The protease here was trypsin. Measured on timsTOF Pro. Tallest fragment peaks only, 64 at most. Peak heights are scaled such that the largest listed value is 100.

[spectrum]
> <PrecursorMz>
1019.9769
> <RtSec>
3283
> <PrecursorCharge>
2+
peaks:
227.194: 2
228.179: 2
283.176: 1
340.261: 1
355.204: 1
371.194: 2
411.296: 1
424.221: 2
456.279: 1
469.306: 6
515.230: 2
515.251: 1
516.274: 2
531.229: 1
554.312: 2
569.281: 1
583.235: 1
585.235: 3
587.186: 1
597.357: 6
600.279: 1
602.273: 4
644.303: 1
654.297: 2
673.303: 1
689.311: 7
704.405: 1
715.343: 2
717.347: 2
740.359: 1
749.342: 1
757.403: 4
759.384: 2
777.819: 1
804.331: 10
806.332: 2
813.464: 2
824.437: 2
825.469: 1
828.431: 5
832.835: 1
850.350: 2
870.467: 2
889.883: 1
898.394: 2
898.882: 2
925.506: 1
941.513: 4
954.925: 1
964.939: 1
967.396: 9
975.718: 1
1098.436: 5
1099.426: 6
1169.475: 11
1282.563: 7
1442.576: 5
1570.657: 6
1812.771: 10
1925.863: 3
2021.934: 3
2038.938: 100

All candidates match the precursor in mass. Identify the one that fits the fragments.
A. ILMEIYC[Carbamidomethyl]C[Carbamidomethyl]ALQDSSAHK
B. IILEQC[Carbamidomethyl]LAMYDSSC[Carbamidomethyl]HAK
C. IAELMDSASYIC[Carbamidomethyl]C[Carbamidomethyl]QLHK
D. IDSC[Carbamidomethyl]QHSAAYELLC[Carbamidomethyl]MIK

B; IILEQC[Carbamidomethyl]LAMYDSSC[Carbamidomethyl]HAK.

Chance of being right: 0.99
Fragment ions: p at 2038.938, y10 at 1169.475, y7 at 804.331, y15 at 1812.771, y8 at 967.396, y11 at 1282.563, y6 at 689.311, b4 at 469.306, b5 at 597.357, y13 at 1570.657, y9 at 1098.436, y12 at 1442.576, b8 at 941.513, y5 at 602.273, b6 at 757.403, y16 at 1925.863, y10++ at 585.235, b7 at 870.467, y4 at 515.230, y14++ at 850.350, y15-NH3++ at 898.394, LEQ internal at 371.194, y16-NH3++ at 954.925, y3 at 355.204, b3 at 340.261, b6-NH3 at 740.359